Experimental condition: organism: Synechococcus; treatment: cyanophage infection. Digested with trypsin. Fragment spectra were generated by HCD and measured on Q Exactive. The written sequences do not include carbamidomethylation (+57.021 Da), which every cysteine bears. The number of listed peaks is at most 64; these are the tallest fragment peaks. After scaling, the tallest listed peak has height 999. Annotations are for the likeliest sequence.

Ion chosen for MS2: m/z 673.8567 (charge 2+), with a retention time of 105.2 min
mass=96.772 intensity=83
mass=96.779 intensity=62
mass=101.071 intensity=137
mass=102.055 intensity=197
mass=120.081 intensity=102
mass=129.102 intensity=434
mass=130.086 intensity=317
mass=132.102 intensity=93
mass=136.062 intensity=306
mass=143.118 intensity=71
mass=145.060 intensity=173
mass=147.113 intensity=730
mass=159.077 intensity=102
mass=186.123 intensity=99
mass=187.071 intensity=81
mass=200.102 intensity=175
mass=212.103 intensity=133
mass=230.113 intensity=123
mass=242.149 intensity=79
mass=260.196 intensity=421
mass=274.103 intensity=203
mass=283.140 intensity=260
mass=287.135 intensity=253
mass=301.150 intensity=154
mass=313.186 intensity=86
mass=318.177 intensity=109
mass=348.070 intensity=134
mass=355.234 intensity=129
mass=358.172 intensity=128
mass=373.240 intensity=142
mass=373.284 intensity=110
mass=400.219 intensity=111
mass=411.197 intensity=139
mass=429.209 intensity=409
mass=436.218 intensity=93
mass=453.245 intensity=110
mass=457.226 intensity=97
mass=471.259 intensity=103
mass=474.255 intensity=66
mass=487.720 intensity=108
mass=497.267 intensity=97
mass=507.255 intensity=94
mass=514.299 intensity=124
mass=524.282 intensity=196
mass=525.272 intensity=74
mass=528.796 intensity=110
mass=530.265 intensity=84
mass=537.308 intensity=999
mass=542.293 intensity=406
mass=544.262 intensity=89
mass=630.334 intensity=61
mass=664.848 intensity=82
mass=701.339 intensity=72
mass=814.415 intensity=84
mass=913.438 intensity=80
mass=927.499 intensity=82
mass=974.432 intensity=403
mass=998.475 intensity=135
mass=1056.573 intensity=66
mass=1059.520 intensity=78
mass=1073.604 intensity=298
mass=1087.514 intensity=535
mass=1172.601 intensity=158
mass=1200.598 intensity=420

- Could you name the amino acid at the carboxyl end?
  Lysine [K].

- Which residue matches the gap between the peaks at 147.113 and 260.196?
  A residue mass of 113.084, that of leucine or isoleucine (L/I), matches the observed gap of 113.083.

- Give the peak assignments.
  102.055	E immonium
120.081	F immonium
129.102	y1-H2O
130.086	y1-NH3
145.060	b2
147.113	y1
159.077	GE-CO internal
187.071	GE internal
260.196	y2
274.103	b3
373.284	y3
487.720	b9++
528.796	y9-NH3++
537.308	y9++
544.262	b10++
630.334	y11++
664.848	precursor-H2O++
701.339	PFNRGE internal
974.432	b9
1056.573	y9-NH3
1059.520	a10
1073.604	y9
1087.514	b10
1172.601	a11
1200.598	b11

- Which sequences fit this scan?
  SGEPFNRGEILK
Confidence: secure

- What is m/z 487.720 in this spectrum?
  Peak m/z 487.720 -> b9++: the first 9 residues (SGEPFNRGE), charge 2+.

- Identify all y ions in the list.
  y1, y2, y3, y9 and y11.

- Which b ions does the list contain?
  b2, b3, b9, b10 and b11.

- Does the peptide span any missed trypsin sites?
  No cut occurred after R7, so the count is 1.